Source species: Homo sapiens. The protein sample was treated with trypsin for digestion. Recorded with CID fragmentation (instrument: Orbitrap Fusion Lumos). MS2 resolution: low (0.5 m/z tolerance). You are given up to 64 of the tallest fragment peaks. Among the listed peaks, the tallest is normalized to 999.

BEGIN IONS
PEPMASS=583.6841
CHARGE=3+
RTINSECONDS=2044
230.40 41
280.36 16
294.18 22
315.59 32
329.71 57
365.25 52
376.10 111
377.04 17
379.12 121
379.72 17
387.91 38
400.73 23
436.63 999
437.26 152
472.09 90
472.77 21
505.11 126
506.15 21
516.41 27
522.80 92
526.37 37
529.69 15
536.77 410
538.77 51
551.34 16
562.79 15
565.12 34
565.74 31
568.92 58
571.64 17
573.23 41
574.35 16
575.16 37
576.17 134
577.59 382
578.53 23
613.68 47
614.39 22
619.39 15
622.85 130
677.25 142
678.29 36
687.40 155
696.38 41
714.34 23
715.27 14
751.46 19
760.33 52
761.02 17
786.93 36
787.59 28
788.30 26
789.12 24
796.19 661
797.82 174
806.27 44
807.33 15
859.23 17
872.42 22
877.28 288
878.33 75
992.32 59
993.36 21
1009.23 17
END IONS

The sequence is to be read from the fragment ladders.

At charge 3+, a precursor m/z of 583.6841 gives a neutral mass of 1748.030 Da.

The y series is read from the C-terminus and starts from water plus a proton (19.018):
y1 376.10: +357.08 = K(+229.16)
y2 505.11: +129.01 = E
y3 576.17: +71.06 = A
y4 677.25: +101.08 = T
y5 806.27: +129.02 = E
y6 877.28: +71.01 = A
y7 992.32: +115.04 = D
Last y -> MH+ (whole peptide): 756.72 = a gap, left open

The steps fix [756.72]DAETAEK[TMT6plex], where a mass stands for residues that they leave open.

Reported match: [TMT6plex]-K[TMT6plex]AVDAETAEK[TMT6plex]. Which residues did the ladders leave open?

756.72: [TMT6plex]-K[TMT6plex]AV, 756.526 by calculation
Calculated mass 1748.029 Da; observed 1748.030 Da.

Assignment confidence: 0.99
Annotated peaks:
- 436.63: b4^2
- 536.77: b6^2
- 577.59: precursor-H2O^3
- 877.28: y6
- 687.40: b9^2
- 677.25: y4
- 576.17: y3
- 622.85: b8^2
- 505.11: y2
- 379.12: b3^2
- 376.10: y1
- 472.09: b5^2
- 878.33: y6 isotope
- 992.32: y7
- 329.71: b2^2
- 806.27: y5
- 788.30: y5-H2O
- 294.18: b1^2
- 872.42: b4
- 506.15: y2 isotope
- 993.36: y7 isotope
- 377.04: y1 isotope
- 807.33: y5 isotope